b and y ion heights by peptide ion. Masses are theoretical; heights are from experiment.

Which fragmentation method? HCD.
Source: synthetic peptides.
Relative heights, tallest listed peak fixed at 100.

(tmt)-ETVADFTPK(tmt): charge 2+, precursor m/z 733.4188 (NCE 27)
1107.625: 6 [y8]
1006.577: 5 [y7]
993.509: 16 [b7]
907.509: 10 [y6]
892.461: 7 [b6]
836.472: 9 [y5]
745.393: 74 [b5]
721.445: 61 [y4]
630.366: 19 [b4]
574.376: 15 [y3]
559.329: 31 [b3]
473.328: 100 [y2]
460.260: 22 [b2]
376.276: 7 [y1]
359.213: 42 [b1]

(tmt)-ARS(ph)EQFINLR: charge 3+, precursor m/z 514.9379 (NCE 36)
919.500: 14 [y7]
790.457: 21 [y6]
662.398: 57 [y5]
628.305: 11 [b8++]
515.330: 100 [y4]
514.742: 16 [b6++]
441.208: 21 [b5++]
402.246: 48 [y3]
377.178: 6 [b4++]
312.657: 21 [b3++]
301.207: 15 [b1]
288.203: 14 [y2]
258.169: 3 [y4++]
229.158: 45 [b2++]
175.119: 79 [y1]

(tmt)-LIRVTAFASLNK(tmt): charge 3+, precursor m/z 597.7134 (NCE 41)
1415.857: 5 [b11]
1188.730: 8 [b9]
1101.698: 8 [b8]
1080.625: 5 [y8]
1030.661: 7 [b7]
979.577: 7 [y7]
908.540: 15 [y6]
883.593: 5 [b6]
812.556: 4 [b5]
761.472: 30 [y5]
708.432: 12 [b11++]
690.435: 49 [y4]
651.411: 6 [b10++]
612.439: 5 [b3]
603.403: 34 [y3]
594.869: 32 [b9++]
551.353: 22 [b8++]
515.834: 26 [b7++]
490.319: 100 [y2]
456.338: 11 [b2]
442.300: 14 [b6++]
406.781: 10 [b5++]
376.276: 96 [y1]
343.254: 24 [b1]
306.723: 24 [b3++]

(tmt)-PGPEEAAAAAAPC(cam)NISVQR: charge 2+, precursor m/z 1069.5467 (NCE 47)
1186.600: 4 [y11]
1165.605: 6 [b11]
1094.568: 23 [b10]
1044.526: 8 [y9]
1023.531: 37 [b9]
973.488: 17 [y8]
952.494: 52 [b8]
881.457: 49 [b7]
810.419: 60 [b6]
739.382: 91 [b5]
716.405: 12 [y6]
610.340: 44 [b4]
602.362: 15 [y5]
489.278: 27 [y4]
402.246: 15 [y3]
384.244: 75 [b2]
327.223: 10 [b1]
303.178: 24 [y2]
175.119: 100 [y1]

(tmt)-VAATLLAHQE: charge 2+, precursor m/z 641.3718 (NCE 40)
869.566: 43 [b7]
798.529: 63 [b6]
685.445: 100 [b5]
597.299: 1 [y5]
572.361: 73 [b4]
567.845: 2 [b9++]
503.816: 4 [b8++]
484.215: 5 [y4]
471.313: 30 [b3]
413.178: 29 [y3]
400.276: 24 [b2]
329.239: 27 [b1]
276.119: 14 [y2]
148.060: 2 [y1]

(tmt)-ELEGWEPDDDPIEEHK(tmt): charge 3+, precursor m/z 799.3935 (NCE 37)
1423.690: 7 [y10]
1415.616: 33 [b10]
1326.637: 2 [y9]
1300.589: 8 [b9]
1211.611: 3 [y8]
1185.562: 6 [b8]
1096.584: 5 [y7]
1070.536: 1 [b7]
981.557: 34 [y6]
973.483: 100 [b6]
884.504: 16 [y5]
844.440: 64 [b5]
771.420: 66 [y4]
712.349: 7 [y10++]
663.822: 1 [y9++]
658.361: 72 [b4]
642.377: 44 [y3]
601.339: 50 [b3]
548.795: 4 [y7++]
513.335: 83 [y2]
491.282: 51 [y6++]
472.297: 25 [b2]
442.756: 11 [y5++]
386.214: 16 [y4++]
376.276: 81 [y1]
359.213: 33 [b1]
321.692: 5 [y3++]
257.171: 32 [y2++]

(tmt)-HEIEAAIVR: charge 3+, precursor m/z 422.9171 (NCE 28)
880.473: 2 [b6]
809.435: 2 [b5]
771.472: 6 [y7]
738.398: 9 [b4]
658.388: 63 [y6]
609.356: 18 [b3]
529.346: 74 [y5]
497.282: 22 [b7++]
496.272: 100 [b2]
458.309: 47 [y4]
440.740: 3 [b6++]
405.221: 23 [b5++]
387.271: 29 [y3]
369.703: 47 [b4++]
367.229: 46 [b1]
305.182: 29 [b3++]
274.187: 20 [y2]
265.176: 1 [y5++]
248.639: 41 [b2++]
229.658: 2 [y4++]
194.139: 2 [y3++]
184.118: 6 [b1++]
175.119: 15 [y1]

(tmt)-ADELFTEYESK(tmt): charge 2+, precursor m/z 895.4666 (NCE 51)
805.429: 5 [b5]
658.361: 15 [b4]
592.350: 1 [y3]
545.277: 60 [b3]
463.308: 7 [y2]
416.234: 100 [b2]
376.276: 6 [y1]
301.207: 21 [b1]

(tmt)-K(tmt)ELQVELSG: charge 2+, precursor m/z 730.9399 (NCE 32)
1185.724: 2 [b6]
1056.682: 2 [b5]
957.613: 3 [b4]
829.555: 2 [b3]
716.471: 2 [b2]
693.424: 23 [b8++]
649.908: 53 [b7++]
593.366: 100 [b6++]
587.428: 1 [b1]
528.845: 22 [b5++]
479.310: 23 [b4++]
276.155: 2 [y3]
163.071: 3 [y2]

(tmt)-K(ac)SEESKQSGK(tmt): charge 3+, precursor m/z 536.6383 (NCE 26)
960.520: 10 [b6]
832.425: 11 [b5]
745.393: 9 [b4]
648.388: 61 [y4]
616.350: 9 [b3]
588.309: 23 [b8++]
544.793: 47 [b7++]
520.329: 100 [y3]
480.764: 33 [b6++]
433.297: 62 [y2]
432.261: 13 [y6++]
376.276: 59 [y1]

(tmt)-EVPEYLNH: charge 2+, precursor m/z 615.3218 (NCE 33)
1074.567: 48 [b7]
960.524: 38 [b6]
847.440: 69 [b5]
772.362: 7 [y6]
684.377: 58 [b4]
458.281: 61 [b2]
383.204: 7 [y3]
359.213: 18 [b1]
270.120: 43 [y2]
156.077: 100 [y1]

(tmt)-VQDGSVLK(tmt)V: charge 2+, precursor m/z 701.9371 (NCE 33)
1074.636: 24 [y8]
946.577: 14 [y7]
928.530: 13 [b7]
831.550: 61 [y6]
815.446: 15 [b6]
774.529: 4 [y5]
716.378: 13 [b5]
687.497: 7 [y4]
643.398: 58 [b8++]
588.428: 22 [y3]
572.324: 100 [b3]
475.344: 27 [y2]
457.297: 22 [b2]
329.239: 61 [b1]

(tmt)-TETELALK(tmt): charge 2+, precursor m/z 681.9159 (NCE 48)
987.556: 2 [b7]
903.571: 2 [y6]
874.472: 17 [b6]
803.435: 39 [b5]
802.524: 3 [y5]
690.351: 100 [b4]
673.481: 11 [y4]
561.308: 40 [b3]
560.397: 27 [y3]
489.360: 36 [y2]
460.260: 71 [b2]
376.276: 73 [y1]
331.218: 52 [b1]

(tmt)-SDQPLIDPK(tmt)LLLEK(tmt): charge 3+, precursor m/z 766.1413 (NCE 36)
1413.908: 1 [y8]
1298.881: 3 [y7]
998.536: 42 [b7]
961.074: 1 [b13++]
933.097: 2 [y12++]
896.553: 1 [b12++]
883.509: 4 [b6]
869.068: 4 [y11++]
844.570: 3 [y5]
840.011: 2 [b11++]
783.469: 2 [b10++]
770.425: 4 [b5]
731.486: 4 [y4]
726.927: 3 [b9++]
707.458: 2 [y8++]
657.341: 1 [b4]
649.944: 100 [y7++]
618.402: 4 [y3]
560.288: 10 [b3]
505.318: 3 [y2]
432.229: 13 [b2]
376.276: 4 [y1]
317.202: 2 [b1]